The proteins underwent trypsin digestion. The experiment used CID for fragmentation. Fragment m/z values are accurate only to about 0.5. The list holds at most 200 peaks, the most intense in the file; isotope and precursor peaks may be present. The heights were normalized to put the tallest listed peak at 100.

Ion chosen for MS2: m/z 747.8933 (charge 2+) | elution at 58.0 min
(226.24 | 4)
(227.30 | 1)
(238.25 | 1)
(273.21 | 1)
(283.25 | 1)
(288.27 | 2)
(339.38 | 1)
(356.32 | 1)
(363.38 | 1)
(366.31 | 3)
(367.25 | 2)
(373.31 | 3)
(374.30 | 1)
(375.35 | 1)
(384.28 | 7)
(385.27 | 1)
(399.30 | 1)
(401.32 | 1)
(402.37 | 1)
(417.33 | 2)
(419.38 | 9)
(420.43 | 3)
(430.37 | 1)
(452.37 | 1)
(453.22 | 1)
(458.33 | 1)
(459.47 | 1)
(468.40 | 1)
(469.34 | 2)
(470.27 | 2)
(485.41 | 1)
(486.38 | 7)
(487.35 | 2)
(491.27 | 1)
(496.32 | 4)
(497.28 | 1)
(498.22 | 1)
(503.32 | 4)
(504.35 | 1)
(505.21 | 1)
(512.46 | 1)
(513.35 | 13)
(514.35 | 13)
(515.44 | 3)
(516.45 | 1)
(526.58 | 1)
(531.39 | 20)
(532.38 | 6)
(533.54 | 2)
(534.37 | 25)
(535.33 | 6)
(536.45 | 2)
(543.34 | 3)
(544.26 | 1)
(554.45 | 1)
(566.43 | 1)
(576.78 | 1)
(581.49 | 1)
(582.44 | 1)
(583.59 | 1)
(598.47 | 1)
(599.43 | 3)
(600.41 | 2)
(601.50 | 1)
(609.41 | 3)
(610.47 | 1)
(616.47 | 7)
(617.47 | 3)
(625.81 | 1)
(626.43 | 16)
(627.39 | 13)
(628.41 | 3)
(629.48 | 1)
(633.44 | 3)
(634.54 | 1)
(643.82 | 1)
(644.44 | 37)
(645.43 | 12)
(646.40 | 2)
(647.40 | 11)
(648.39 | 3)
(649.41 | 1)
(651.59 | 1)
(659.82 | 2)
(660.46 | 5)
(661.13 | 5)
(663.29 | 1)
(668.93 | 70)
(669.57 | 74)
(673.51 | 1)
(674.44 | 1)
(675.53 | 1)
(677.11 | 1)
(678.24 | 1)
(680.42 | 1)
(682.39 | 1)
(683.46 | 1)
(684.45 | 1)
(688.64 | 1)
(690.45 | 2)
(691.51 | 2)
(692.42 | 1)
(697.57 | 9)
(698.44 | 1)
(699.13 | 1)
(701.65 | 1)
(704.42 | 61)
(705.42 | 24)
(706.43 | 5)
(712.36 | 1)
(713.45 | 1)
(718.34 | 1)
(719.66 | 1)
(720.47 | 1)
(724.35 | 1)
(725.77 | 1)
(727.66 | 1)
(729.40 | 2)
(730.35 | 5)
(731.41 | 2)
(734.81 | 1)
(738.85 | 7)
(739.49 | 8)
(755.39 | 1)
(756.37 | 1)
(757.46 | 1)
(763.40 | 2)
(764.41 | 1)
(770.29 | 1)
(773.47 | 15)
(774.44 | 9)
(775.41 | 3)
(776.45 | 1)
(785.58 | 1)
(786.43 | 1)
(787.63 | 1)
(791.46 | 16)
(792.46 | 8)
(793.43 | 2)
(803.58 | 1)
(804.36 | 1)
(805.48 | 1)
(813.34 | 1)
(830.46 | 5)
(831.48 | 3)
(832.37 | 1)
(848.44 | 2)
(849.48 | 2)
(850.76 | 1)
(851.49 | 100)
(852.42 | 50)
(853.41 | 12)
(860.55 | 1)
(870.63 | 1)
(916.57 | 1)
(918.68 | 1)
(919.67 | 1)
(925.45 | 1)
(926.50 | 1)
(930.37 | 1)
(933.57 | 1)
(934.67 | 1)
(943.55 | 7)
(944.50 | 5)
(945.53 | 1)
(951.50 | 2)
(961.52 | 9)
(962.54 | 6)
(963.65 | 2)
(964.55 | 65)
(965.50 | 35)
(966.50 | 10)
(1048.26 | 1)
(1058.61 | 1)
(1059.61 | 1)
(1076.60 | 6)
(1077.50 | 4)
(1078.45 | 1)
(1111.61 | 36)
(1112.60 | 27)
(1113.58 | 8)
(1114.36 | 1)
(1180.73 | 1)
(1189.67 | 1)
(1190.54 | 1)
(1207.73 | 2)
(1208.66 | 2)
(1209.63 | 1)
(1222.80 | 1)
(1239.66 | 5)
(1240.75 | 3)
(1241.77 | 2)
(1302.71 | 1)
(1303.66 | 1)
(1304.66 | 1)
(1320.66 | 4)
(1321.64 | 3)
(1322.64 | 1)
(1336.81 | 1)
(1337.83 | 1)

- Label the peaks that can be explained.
  y3 +MLR at 419.38; y4 +D at 534.37; y5 +L at 647.40; y6 +G at 704.42; y7 +F at 851.49; y8 +I at 964.55; y9 +F at 1111.61; y10 +Q at 1239.66; y11^2 +P at 668.93; y12^2 +G at 697.57; b4 at 384.28; b5 +F at 531.39; b6 +I at 644.44; b7 +F at 791.46; b9 +GL at 961.52; b10 +D at 1076.60; b11 +M at 1207.73; b12 +L at 1320.66; b4-H2O at 366.31; b5-H2O at 513.35; b6-H2O at 626.43; b7-H2O at 773.47; b8-H2O at 830.46; b9-H2O at 943.55; a5 at 503.32; a6 at 616.47; b4+i at 385.27; y3+i at 420.43; b5+i at 532.38; y4+i at 535.33; b6+i at 645.43; y5+i at 648.39; y6+i at 705.42; b7+i at 792.46; y7+i at 852.42; b9+i at 962.54; y8+i at 965.50; b10+i at 1077.50; y9+i at 1112.60; b11+i at 1208.66; y10+i at 1240.75; b12+i at 1321.64

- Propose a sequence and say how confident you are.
  1. TGPQFIFGLDMLR (prob. 0.99)